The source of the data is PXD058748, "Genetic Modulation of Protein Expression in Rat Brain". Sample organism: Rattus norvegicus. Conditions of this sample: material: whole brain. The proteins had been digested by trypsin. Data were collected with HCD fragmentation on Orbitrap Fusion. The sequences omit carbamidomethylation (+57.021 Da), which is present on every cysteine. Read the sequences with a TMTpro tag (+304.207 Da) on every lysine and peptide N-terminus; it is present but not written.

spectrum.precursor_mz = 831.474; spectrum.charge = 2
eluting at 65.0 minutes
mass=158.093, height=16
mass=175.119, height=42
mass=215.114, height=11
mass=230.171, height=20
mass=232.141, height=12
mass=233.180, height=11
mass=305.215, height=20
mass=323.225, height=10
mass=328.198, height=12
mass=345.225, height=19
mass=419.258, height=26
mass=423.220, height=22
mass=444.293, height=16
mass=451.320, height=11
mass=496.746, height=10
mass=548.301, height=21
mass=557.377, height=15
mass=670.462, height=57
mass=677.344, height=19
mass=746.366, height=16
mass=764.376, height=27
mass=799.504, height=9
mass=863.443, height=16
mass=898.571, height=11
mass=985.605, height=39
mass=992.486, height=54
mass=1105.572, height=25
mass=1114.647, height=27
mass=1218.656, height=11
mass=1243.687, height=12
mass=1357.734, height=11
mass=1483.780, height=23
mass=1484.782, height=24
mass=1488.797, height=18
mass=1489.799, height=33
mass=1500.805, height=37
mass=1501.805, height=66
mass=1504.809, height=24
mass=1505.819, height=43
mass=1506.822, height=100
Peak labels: y1 +R (175.119), y2 +G (232.141), y3 +L (345.225), y4 +V (444.293), y5 +L (557.377), y6 +L (670.462), y7 +E (799.504), y8 +V (898.571), y9 +S (985.605), y10 +E (1114.647), y11 +E (1243.687), b1 +N (419.258), b2 +E (548.301), b3 +E (677.344), b4 +S (764.376), b5 +V (863.443), b6 +E (992.486), b7 +L (1105.572), b8 +L (1218.656), y1-NH3 (158.093), y2-NH3 (215.114), y3-NH3 (328.198), b4-H2O (746.366), whole tag (305.215)
Suggested sequence: NEESVELLVLGR
How sure: 0.99
Mods: only the fixed ones | Formula: C66[13C]7H125N17[15N]2O24 | Explained intensity: 54% | Cleavages seen: 11 of 11 | Precursor neutral mass: 1660.933 Da | Order not fixed by the main ion series: none